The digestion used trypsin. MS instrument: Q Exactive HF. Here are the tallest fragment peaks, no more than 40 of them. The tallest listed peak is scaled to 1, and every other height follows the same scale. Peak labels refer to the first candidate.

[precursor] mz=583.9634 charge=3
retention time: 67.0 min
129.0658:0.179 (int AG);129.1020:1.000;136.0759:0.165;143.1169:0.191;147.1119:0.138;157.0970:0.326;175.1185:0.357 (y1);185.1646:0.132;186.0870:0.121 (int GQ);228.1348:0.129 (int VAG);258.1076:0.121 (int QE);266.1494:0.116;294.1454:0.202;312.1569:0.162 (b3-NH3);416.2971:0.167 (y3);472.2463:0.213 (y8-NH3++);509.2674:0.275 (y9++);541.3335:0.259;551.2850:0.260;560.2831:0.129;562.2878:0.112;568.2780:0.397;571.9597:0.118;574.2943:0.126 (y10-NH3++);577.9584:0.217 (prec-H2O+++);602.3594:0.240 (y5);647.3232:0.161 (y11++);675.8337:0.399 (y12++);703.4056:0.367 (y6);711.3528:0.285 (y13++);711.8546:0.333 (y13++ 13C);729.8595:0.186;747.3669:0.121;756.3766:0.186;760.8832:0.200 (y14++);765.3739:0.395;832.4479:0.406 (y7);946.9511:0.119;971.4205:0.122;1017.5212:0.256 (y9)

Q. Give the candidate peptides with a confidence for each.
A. QTVAGEFGQETADKLR, probability 99%

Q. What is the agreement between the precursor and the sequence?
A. The calculated m/z is 583.9637, so the error is -0.5 ppm.